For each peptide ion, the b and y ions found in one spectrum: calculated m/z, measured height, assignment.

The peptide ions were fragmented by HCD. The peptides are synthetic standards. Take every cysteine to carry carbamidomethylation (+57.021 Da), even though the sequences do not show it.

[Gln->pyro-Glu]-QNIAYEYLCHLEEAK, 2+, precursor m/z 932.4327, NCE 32
147.113 10 y1
218.150 17 y2
226.082 5 b2
339.166 95 b3
347.193 7 y3
410.203 100 b4
443.708 2 y7^2
476.235 12 y4
573.267 20 b5
581.782 6 y9^2
589.319 13 y5
646.303 5 y10^2
702.309 15 b6
726.378 17 y6
727.835 10 y11^2
763.353 9 y12^2
819.895 1 y13^2
865.373 4 b7
886.409 29 y7
978.457 1 b8
999.493 24 y8
1162.556 31 y9
1275.546 2 b10
1291.599 31 y10
1388.630 2 b11
1454.662 22 y11
1517.673 4 b12
1525.699 7 y12
1646.716 3 b13
1717.753 1 b14

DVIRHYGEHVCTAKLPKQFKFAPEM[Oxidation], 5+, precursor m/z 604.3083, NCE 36
166.053 100 y1
215.103 12 b2
295.096 7 y2
311.177 6 b5^2
328.187 2 b3
369.849 2 b9^3
392.149 35 y3
392.709 2 b6^2
421.219 4 b7^2
456.216 3 b11^3
463.186 6 y4
484.288 14 b4
485.741 11 b8^2
551.301 5 y14^3
554.270 77 b9^2
571.289 5 y9^2
593.970 11 b15^3
604.644 8 y15^3
619.816 3 y10^2
621.347 20 b5
626.321 4 b16^3
669.019 5 b17^3
683.820 12 b11^2
711.706 3 b18^3
734.344 8 b12^2
740.405 2 y12^2
760.728 3 b19^3
769.862 11 b13^2
784.410 8 b6
803.427 4 b20^3
833.910 15 b14^2
841.432 4 b7
876.129 3 b22^3
890.452 8 b15^2
970.474 17 b8
1107.533 4 b9
1206.601 2 b10

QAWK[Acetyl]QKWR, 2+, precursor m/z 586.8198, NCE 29
175.119 58 y1
200.103 15 b2
361.198 56 y2
386.182 30 b3
394.232 26 y5^2
487.272 94 y6^2
489.293 38 y3
522.791 46 y7^2
617.352 100 y4
787.457 61 y5
973.537 90 y6
1044.574 25 y7

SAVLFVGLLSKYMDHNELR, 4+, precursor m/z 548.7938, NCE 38
159.076 74 b2
175.119 76 y1
258.145 46 b3
288.203 46 y2
334.677 5 y5^2
371.229 15 b4
417.246 20 y3
531.289 20 y4
539.243 9 y8^2
603.290 18 y9^2
646.806 60 y10^2
668.347 100 y5
703.348 31 y11^2
759.890 9 y12^2
783.374 39 y6
788.401 60 y13^2
837.935 29 y14^2
911.469 9 y15^2
914.415 67 y7
1077.478 90 y8
1205.573 22 y9
1292.605 40 y10

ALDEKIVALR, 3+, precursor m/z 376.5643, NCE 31
175.119 22 y1
185.128 13 b2
288.203 9 y2
300.155 4 b3
350.247 16 y6^2
359.240 49 y3
414.769 6 y7^2
429.198 2 b4
458.309 100 y4
472.282 16 y8^2
528.824 6 y9^2
557.293 2 b5
571.393 86 y5
670.377 4 b6
699.488 18 y6
828.530 4 y7
943.557 2 y8

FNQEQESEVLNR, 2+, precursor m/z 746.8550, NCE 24
175.119 17 y1
262.119 42 b2
289.162 46 y2
390.177 39 b3
402.246 74 y3
501.314 40 y4
519.220 38 b4
616.299 66 y10^2
630.357 22 y5
647.278 20 b5
673.321 28 y11^2
717.389 85 y6
776.321 19 b6
846.432 77 y7
863.353 6 b7
974.490 100 y8
992.396 7 b8
1091.464 15 b9
1103.533 96 y9
1204.548 10 b10
1231.591 39 y10
1318.591 3 b11
1345.634 3 y11

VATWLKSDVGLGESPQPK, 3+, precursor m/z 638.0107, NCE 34
147.113 16 y1
171.113 35 b2
235.142 3 y4^2
244.166 61 y2
272.160 8 b3
278.658 2 y5^2
372.224 3 y3
428.232 4 y8^2
458.240 4 b4
469.277 36 y4
506.277 2 y10^2
556.309 36 y5
571.324 5 b5
671.354 7 y13^2
685.352 13 y6
727.896 4 y14^2
742.373 100 y7
770.904 3 b15^2
820.936 4 y15^2
855.457 11 y8
871.460 7 y16^2
883.460 7 b17^2
901.478 13 b8
906.978 3 y17^2
912.479 22 y9
1000.546 3 b9
1011.547 4 y10
1057.568 11 b10
1126.574 4 y11
1213.606 9 y12
1341.701 3 y13
1454.785 2 y14

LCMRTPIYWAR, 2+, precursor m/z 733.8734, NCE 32
175.119 100 y1
246.156 16 y2
274.122 39 b2
432.235 7 y3
518.259 7 b8^2
531.796 6 y8^2
561.264 24 b4
595.299 16 y4
597.316 33 y9^2
611.299 7 b9^2
646.818 7 b10^2
662.311 7 b5
677.331 11 y10^2
805.436 89 y6
872.448 33 b7
906.483 45 y7
1035.511 53 b8
1221.591 18 b9
1292.628 28 b10

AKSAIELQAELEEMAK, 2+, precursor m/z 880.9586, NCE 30
147.113 21 y1
200.139 70 b2
218.150 27 y2
287.171 24 b3
349.190 31 y3
358.208 31 b4
471.293 42 b5
478.233 30 y4
600.335 29 b6
607.276 24 y5
642.346 6 b12^2
706.867 8 b13^2
713.419 27 b7
720.360 27 y6
772.387 2 b14^2
841.478 22 b8
845.440 19 y15^2
849.402 30 y7
912.515 12 b9
920.439 72 y8
1041.557 13 b10
1048.498 64 y9
1161.582 74 y10
1283.684 9 b12
1290.625 100 y11
1403.709 34 y12
1412.727 9 b13
1474.746 19 y13
1543.767 8 b14
1561.778 43 y14
1614.804 3 b15

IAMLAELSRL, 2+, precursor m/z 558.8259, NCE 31
132.102 4 y1
185.128 55 b2
288.203 6 y2
316.169 39 b3
375.235 13 y3
429.253 6 b4
466.765 4 y8^2
488.319 18 y4
500.290 3 b5
617.362 40 y5
688.399 100 y6
801.483 49 y7
932.523 47 y8
1003.560 26 y9

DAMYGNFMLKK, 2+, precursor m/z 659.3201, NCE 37
147.113 33 y1
187.071 100 b2
275.208 54 y2
318.112 31 b3
388.292 28 y3
419.236 4 y7^2
500.768 11 y8^2
519.332 23 y4
566.288 10 y9^2
586.267 3 b10^2
666.401 14 y5
780.444 13 y6
837.465 94 y7
1000.528 74 y8
1131.569 17 y9

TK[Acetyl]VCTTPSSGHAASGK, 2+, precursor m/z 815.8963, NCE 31
204.134 3 y2
272.160 100 b2
291.166 8 y3
362.203 4 y4
371.229 52 b3
433.241 5 y5
531.260 5 b4
570.299 3 y6
627.321 4 y7
680.320 3 y14^2
714.353 4 y8
898.438 83 y10
999.485 24 y11
1100.533 27 y12
1260.564 57 y13
1340.626 4 b13
1359.632 42 y14

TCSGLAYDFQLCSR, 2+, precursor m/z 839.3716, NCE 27
175.119 3 y1
262.086 41 b2
262.151 8 y2
349.118 9 b3
406.139 15 b4
422.182 22 y3
519.223 15 b5
535.266 20 y4
590.260 13 b6
663.324 17 y5
708.832 3 y12^2
753.324 5 b7
788.848 3 y13^2
810.393 31 y6
868.351 5 b8
925.420 58 y7
1015.419 2 b9
1088.483 95 y8
1143.478 2 b10
1159.520 100 y9
1256.562 2 b11
1272.604 13 y10
1329.626 21 y11
1416.658 41 y12

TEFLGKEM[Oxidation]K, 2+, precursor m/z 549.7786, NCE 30
147.113 6 y1
231.098 100 b2
294.148 13 y2
378.166 46 b3
423.191 8 y3
434.733 50 y7^2
491.250 6 b4
499.255 11 y8^2
608.307 68 y5
721.391 35 y6
805.409 9 b7
868.460 74 y7